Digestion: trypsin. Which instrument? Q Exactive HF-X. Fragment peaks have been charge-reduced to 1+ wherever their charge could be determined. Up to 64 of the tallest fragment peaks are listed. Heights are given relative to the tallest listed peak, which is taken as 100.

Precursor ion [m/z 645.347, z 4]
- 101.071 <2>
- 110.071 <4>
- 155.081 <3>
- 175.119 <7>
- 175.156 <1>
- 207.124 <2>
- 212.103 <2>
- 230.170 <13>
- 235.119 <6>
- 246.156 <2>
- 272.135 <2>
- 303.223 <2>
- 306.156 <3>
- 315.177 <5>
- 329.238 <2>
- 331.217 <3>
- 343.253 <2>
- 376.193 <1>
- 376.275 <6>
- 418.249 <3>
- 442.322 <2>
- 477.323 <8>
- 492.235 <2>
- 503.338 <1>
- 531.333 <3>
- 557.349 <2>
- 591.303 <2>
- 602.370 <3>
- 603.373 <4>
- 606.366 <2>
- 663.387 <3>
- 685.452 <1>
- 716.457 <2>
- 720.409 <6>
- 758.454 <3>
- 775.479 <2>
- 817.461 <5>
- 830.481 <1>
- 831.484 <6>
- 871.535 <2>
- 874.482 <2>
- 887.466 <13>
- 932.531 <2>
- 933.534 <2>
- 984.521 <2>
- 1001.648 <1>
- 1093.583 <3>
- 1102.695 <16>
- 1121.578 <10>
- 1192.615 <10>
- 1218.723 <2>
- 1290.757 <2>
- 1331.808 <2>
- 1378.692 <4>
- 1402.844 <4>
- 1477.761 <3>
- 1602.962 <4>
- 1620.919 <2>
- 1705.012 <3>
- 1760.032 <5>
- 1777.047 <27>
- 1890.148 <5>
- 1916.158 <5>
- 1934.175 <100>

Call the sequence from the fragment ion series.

The precursor sits at m/z 645.347 with charge 4+, so the neutral mass is 2577.359 Da.

The y series goes from the C-terminus, and its starting value is water plus a proton (19.018):
y1 376.275: +357.257 = K(+229.16)
y2 477.323: +101.048 = T
y3 606.366: +129.043 = E
y4 663.387: +57.021 = G
y5 720.409: +57.022 = G
y6 817.461: +97.052 = P
y7 874.482: +57.021 = G
From: last y ion; to: whole peptide (MH+); difference: 1703.88 = a gap, left open

b fragments, read from the N-terminus, starting with one proton (1.007):
b1 343.253: +342.246 = L/I with the terminal +229.16
b2 442.322: +99.069 = V
b3 557.349: +115.027 = D
b? 887.466: +330.117 = a gap, left open
b? 984.521: +97.055 = P
b? 1121.578: +137.057 = H
b? 1192.615: +71.037 = A
b? 1378.692: +186.077 = W
b? 1477.761: +99.069 = V

Across the two ladders, b 1477.761 to the complement of y 874.482: 227.13 = a gap, perhaps A + R, or L/I + N, or Q + V

Putting the steps together: (tmt)-LVD[gap 330.117]PHAWV[gap 227.13]GPGGETK(tmt). This is not a full sequence. I and L are not distinguished.

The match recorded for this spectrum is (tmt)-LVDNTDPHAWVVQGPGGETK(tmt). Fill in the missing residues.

NTD weighs 330.118, for the gap of 330.117.
VQ weighs 227.127, for the gap of 227.13.
Whole peptide: calculated 2577.359 Da, measured 2577.359.

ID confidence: confident, 99%
Interpreted peaks: 101.071: imm(Q), 110.071: imm(H), 212.103: int. GPG, 230.170: cleaved tag, 306.156: int. PHA, 343.253: b1+, 376.275: y1+, 442.322: b2+, 477.323: y2+, 492.235: int. PHAW, 557.349: b3+, 591.303: int. PHAWV, 606.366: y3+, 663.387: y4+, 720.409: y5+, 817.461: y6+, 874.482: y7+, 887.466: b6+, 984.521: b7+, 1093.583: a8+, 1121.578: b8+, 1192.615: b9+, 1378.692: b10+, 1477.761: b11+